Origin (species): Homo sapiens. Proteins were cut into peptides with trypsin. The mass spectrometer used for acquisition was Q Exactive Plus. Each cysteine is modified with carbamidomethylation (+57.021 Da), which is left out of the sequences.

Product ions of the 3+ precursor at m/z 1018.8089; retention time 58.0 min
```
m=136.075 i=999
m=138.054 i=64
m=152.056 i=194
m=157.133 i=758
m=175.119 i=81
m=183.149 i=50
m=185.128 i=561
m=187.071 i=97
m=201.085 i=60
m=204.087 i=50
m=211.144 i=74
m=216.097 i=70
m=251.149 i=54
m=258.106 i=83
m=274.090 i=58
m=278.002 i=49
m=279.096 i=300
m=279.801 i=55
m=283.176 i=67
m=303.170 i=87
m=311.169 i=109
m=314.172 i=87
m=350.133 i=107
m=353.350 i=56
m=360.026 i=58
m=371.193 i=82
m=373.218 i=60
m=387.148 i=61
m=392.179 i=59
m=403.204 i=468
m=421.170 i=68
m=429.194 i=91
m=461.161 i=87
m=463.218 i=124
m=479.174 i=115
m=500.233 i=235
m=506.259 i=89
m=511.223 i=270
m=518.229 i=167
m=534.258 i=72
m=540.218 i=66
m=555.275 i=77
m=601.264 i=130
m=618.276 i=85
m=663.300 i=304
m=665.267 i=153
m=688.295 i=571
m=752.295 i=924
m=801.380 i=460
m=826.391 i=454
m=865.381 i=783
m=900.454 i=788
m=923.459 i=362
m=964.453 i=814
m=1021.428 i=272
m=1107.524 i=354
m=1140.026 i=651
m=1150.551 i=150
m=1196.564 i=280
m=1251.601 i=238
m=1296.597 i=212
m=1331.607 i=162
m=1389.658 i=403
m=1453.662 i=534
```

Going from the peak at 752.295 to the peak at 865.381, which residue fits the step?
Spacing 113.086 -> leucine or isoleucine (L/I), residue mass 113.084.

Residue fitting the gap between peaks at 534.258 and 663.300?
That is a gap of 129.042, so it matches glutamate (E) (residue mass 129.043).

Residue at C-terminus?
Arginine (R).

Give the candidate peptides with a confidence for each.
{"ALYDAELSQMQTHISDTSVVLSM(+15.99)DNNR": "99%"}

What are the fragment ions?
immonium Y at 136.075, a2 at 157.133, y1 at 175.119, b2 at 185.128, internal-DA at 187.071, internal-AE at 201.085, internal-SQ at 216.097, internal-HI at 251.149, internal-YD at 279.096, internal-AEL at 314.172, internal-YDA at 350.133, internal-LYD at 392.179, y3 at 403.204, internal-DAEL at 429.194, b4 at 463.218, internal-YDAE at 479.174, a5 at 506.259, y4 at 518.229, b5 at 534.258, y5-CH4SO at 601.264, b6 at 663.300, y5 at 665.267, y6 at 752.295, b14++ at 801.380, y7 at 865.381, y8-CH4SO at 900.454, y8 at 964.453, y20++ at 1140.026, y10 at 1150.551, y21++ at 1196.564, y11 at 1251.601, y23++ at 1296.597, y13-CH4SO at 1389.658, y13 at 1453.662

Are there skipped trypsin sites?
None were missed.

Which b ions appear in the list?
b2, b4, b5, b6 and b14.